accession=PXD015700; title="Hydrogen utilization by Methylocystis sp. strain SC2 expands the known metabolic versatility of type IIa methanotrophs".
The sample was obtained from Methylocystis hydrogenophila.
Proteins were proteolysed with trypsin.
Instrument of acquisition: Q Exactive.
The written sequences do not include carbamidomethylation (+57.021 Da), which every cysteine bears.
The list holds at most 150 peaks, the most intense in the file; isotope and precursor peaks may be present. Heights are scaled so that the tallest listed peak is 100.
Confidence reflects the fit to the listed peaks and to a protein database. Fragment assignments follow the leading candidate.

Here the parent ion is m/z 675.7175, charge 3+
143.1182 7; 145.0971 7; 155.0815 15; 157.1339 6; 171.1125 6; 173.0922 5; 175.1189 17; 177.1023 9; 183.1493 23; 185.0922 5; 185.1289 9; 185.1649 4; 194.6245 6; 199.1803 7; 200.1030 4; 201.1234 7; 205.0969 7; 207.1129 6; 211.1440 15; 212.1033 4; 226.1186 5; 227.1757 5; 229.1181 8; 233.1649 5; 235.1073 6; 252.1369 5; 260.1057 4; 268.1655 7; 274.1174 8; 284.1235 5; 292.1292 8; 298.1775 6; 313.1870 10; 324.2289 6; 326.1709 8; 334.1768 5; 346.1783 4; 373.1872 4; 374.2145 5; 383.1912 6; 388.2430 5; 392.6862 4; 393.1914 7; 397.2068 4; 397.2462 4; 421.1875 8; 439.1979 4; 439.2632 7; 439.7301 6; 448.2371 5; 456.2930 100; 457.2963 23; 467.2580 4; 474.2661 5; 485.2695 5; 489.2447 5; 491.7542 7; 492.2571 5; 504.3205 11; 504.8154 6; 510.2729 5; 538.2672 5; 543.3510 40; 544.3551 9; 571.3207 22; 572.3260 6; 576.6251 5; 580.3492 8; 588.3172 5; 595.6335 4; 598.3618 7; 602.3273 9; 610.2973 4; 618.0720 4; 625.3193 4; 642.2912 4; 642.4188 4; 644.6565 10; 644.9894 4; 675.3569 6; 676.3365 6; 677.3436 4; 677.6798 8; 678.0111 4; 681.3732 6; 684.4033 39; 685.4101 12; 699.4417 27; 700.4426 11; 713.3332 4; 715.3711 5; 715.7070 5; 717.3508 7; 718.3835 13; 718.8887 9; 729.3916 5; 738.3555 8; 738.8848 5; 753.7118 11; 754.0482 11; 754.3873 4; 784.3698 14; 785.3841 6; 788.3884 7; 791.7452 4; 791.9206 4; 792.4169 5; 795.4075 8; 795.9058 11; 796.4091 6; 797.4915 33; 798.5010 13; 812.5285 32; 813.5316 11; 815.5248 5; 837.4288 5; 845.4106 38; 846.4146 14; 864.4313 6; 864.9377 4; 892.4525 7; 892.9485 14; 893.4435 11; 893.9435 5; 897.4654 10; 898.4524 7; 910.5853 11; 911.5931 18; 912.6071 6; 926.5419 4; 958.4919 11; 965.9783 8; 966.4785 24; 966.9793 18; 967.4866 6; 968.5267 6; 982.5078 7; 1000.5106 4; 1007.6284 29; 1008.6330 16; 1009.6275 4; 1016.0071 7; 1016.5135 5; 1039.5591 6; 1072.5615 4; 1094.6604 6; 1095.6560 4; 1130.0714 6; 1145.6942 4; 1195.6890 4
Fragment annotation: a2 = 157.13, y1 = 175.12, b2 = 185.13, internal DPA = 284.12, internal SPL = 298.18, b3 = 313.19, internal PLL = 324.23, internal IDP = 326.17, internal TLM = 346.18, internal IDPA = 397.21, y4-NH3 = 439.26, y4 = 456.29, y4 isotope = 457.30, b5-H2O = 467.26, b5 = 485.27, y9++ = 504.32, y5 = 571.32, y5 isotope = 572.33, b6-H2O = 580.35, b6 = 598.36, y6 = 684.40, y6 isotope = 685.41, b7 = 729.39, y7 = 797.49, y7 isotope = 798.50, y8 = 910.59, b10-H2O = 1000.51, y9 = 1007.63, y9 isotope = 1008.63, y9 2nd isotope = 1009.63, y10 = 1094.66, y10 isotope = 1095.66, y11 = 1195.69
Peptide: LAQATLMTTSPLLIDPALR (99%)
Mods: none
Calculated monoisotopic mass: 2024.1340 Da
Precursor neutral mass: 2024.131 Da
Peptide ends: one end was not made by the enzyme
Order not shown by the fragments: L1-A2, A4-T5, P16-L18